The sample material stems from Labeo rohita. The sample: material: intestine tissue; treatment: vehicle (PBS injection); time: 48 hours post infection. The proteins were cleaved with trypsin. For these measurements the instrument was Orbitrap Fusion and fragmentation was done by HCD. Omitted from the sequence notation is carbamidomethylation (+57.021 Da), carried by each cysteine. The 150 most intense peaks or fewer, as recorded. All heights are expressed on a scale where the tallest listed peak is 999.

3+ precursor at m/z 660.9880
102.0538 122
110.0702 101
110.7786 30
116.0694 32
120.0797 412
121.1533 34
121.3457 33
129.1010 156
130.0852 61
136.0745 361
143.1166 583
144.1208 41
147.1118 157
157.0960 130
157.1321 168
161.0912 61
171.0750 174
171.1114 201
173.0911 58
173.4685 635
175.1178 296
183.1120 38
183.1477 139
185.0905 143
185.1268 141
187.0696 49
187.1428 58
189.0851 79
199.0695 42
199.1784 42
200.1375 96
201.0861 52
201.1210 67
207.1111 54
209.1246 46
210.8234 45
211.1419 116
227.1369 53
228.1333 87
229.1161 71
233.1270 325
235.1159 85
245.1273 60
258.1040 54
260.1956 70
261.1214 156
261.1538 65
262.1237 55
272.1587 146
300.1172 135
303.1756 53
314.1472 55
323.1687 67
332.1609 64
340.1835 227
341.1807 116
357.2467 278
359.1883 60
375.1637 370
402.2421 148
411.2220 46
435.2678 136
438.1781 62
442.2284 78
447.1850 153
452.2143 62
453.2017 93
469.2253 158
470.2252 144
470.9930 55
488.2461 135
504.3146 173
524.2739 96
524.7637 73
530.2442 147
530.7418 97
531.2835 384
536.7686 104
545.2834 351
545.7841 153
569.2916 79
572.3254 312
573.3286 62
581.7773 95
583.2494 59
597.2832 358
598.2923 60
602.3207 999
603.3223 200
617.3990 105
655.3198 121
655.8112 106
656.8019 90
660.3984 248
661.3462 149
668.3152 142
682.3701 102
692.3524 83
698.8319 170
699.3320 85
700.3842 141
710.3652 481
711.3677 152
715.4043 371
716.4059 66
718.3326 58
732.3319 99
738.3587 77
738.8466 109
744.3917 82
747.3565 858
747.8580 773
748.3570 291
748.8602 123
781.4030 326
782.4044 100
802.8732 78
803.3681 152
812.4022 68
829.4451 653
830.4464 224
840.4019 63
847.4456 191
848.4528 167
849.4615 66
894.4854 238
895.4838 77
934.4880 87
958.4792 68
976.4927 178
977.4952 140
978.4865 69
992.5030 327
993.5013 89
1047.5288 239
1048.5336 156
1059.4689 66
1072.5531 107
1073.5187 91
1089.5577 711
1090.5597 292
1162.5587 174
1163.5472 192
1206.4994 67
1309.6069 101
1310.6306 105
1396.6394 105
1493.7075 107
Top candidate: GLTSEPSFDAEFQHFLR
Reliability: 99%
Elemental formula: C90H129N23O28
Calculated mass: 1979.9377 Da
Precursor mass error: +2.2 ppm
Intensity explained: 31%
Bond coverage: 14 of 16
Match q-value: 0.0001
Residues whose order the peaks leave open: G1-L2, F15-L16
Peak identities: immonium E at 102.0538, immonium H at 110.0702, immonium F at 120.0797, a2 at 143.1166, a2 13C at 144.1208, b2 at 171.1114, y1 at 175.1178, b3 at 272.1587, PSF-H2O internal at 314.1472, PSF internal at 332.1609, b4-H2O at 341.1807, b4 at 359.1883, y3 at 435.2678, PSFD internal at 447.1850, y4 at 572.3254, y4 13C at 573.3286, y9++ at 581.7773, y10++ at 655.3198, y11++ at 698.8319, y11++ 13C at 699.3320, y5 at 700.3842, y12-NH3++ at 738.8466, y12++ at 747.3565, y12++ 13C at 747.8580, y12++ 13C2 at 748.3570, y12++ 13C3 at 748.8602, y13-H2O++ at 802.8732, y13-NH3++ at 803.3681, y6 at 847.4456, y6 13C at 848.4528, y6 13C2 at 849.4615, y7-H2O at 958.4792, y7 at 976.4927, y7 13C at 977.4952, y8 at 1047.5288, y8 13C at 1048.5336, y9 at 1162.5587, y12 at 1493.7075
Probably co-isolated: IAPLEEGALPYNLAEVQR (3+), giving b2 at 185.1268, y2 at 303.1756, y3 at 402.2421, y4 at 531.2835, y5 at 602.3207, b7 at 710.3652, y6 at 715.4043, b8 at 781.4030, y7 at 829.4451, b9 at 894.4854, y8 at 992.5030, y9 at 1089.5577